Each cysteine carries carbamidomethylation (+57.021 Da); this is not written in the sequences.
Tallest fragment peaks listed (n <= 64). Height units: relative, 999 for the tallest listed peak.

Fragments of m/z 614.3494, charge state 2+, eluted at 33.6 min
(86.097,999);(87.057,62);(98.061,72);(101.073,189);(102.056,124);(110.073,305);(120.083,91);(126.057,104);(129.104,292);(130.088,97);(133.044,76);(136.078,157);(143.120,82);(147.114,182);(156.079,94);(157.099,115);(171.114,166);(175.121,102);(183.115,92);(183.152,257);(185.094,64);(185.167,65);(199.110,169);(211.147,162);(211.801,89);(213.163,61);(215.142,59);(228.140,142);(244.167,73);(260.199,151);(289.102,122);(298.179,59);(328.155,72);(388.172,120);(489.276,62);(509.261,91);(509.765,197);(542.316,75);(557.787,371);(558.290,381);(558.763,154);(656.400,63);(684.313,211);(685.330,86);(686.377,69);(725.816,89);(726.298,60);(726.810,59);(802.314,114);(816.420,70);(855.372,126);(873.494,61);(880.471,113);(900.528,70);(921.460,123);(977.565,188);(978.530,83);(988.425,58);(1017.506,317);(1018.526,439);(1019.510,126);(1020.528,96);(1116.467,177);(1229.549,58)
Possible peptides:
1. TPEMIIQK[Carbamyl]PK, unlikely
Neutral mass: 1226.684 Da
Identified fragments: y1 = 147.114, y2 = 244.167, y5 = 656.400, y7 = 900.528, b2 = 199.110, b3 = 328.155, y1-H2O = 129.104, y1-NH3 = 130.088, a2 = 171.114, imm L/I = 86.097, imm Q = 101.073, imm E = 102.056

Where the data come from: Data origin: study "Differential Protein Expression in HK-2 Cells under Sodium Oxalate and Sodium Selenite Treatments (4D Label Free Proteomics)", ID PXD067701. Species of origin: Homo sapiens. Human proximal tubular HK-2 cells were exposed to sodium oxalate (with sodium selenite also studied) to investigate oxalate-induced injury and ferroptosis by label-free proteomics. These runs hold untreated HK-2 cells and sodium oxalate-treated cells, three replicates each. Experimental condition: strain: HK-2; material: cells. Protease for the digest: trypsin. Instrument and fragmentation method: Q Exactive, HCD.